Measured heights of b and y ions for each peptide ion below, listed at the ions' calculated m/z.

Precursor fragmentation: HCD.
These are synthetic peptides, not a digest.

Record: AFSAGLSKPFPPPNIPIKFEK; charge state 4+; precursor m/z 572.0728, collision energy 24
• peak 147.113 / 2.0 y1+
• peak 219.113 / 33.2 b2+
• peak 276.155 / 0.6 y2+
• peak 306.145 / 9.7 b3+
• peak 377.182 / 1.2 b4+
• peak 381.231 / 9.3 y6++
• peak 423.224 / 0.8 y3+
• peak 427.252 / 3.3 y11+++
• peak 437.773 / 1.1 y7++
• peak 503.771 / 0.5 b10++
• peak 508.626 / 3.5 y13+++
• peak 543.321 / 1.7 y9++
• peak 547.287 / 1.1 b6+
• peak 551.319 / 2.4 y4+
• peak 551.324 / 2.4 y14+++
• peak 552.298 / 0.5 b11++
• peak 580.335 / 4.1 y15+++
• peak 591.848 / 9.8 y10++
• peak 600.824 / 0.5 b12++
• peak 618.029 / 4.8 y16+++
• peak 634.320 / 0.7 b7+
• peak 637.036 / 40.9 y17+++
• peak 640.374 / 30.3 y11++
• peak 660.715 / 24.5 y18+++
• peak 664.403 / 1.0 y5+
• peak 689.726 / 100.0 y19+++
• peak 713.908 / 0.8 y12++
• peak 738.749 / 3.6 y20+++
• peak 761.456 / 20.1 y6+
• peak 762.435 / 15.6 y13++
• peak 826.482 / 1.2 y14++
• peak 869.998 / 4.1 y15++
• peak 874.540 / 1.4 y7+
• peak 955.051 / 4.8 y17++
• peak 988.583 / 2.1 y8+
• peak 1006.536 / 0.9 b10+
• peak 1085.635 / 6.8 y9+
• peak 1182.688 / 3.8 y10+
• peak 1279.741 / 0.5 y11+

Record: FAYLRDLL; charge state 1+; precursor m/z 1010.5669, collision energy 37
• peak 219.113 / 87.2 b2+
• peak 382.176 / 100.0 b3+
• peak 651.361 / 31.4 b5+
• peak 766.388 / 82.6 b6+

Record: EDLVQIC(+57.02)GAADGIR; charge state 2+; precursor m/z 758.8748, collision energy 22
• peak 175.119 / 15.1 y1+
• peak 245.077 / 9.8 b2+
• peak 345.224 / 11.8 y3+
• peak 358.161 / 43.5 b3+
• peak 457.229 / 38.2 b4+
• peak 460.251 / 9.5 y4+
• peak 530.764 / 16.6 y10++
• peak 531.289 / 21.9 y5+
• peak 580.298 / 6.3 y11++
• peak 585.288 / 27.5 b5+
• peak 602.326 / 5.8 y6+
• peak 636.840 / 9.3 y12++
• peak 659.347 / 36.6 y7+
• peak 694.354 / 3.7 y13++
• peak 698.372 / 30.9 b6+
• peak 819.378 / 100.0 y8+
• peak 858.403 / 9.8 b7+
• peak 932.462 / 64.5 y9+
• peak 986.461 / 4.7 b9+
• peak 1060.520 / 74.0 y10+
• peak 1159.589 / 15.5 y11+

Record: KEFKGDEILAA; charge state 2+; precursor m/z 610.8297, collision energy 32
• peak 161.092 / 48.6 y2+
• peak 258.145 / 3.9 b2+
• peak 274.176 / 10.2 y3+
• peak 353.182 / 3.1 b6++
• peak 405.213 / 10.1 b3+
• peak 417.703 / 10.3 b7++
• peak 474.245 / 43.2 b8++
• peak 530.787 / 26.1 b9++
• peak 533.308 / 12.2 b4+
• peak 566.306 / 12.6 b10++
• peak 590.330 / 2.5 b5+
• peak 705.357 / 9.0 b6+
• peak 834.399 / 24.9 b7+
• peak 947.483 / 100.0 b8+
• peak 963.515 / 4.4 y9+
• peak 1060.567 / 50.1 b9+
• peak 1092.557 / 3.2 y10+
• peak 1131.604 / 1.6 b10+

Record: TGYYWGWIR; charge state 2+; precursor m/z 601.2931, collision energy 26
• peak 159.076 / 15.2 b2+
• peak 175.119 / 11.5 y1+
• peak 288.203 / 12.3 y2+
• peak 322.140 / 46.3 b3+
• peak 474.282 / 6.3 y3+
• peak 485.203 / 7.8 b4+
• peak 522.259 / 14.7 y7++
• peak 531.304 / 59.6 y4+
• peak 671.282 / 10.3 b5+
• peak 717.383 / 96.9 y5+
• peak 880.446 / 100.0 y6+
• peak 1043.510 / 11.7 y7+
• peak 1100.531 / 6.9 y8+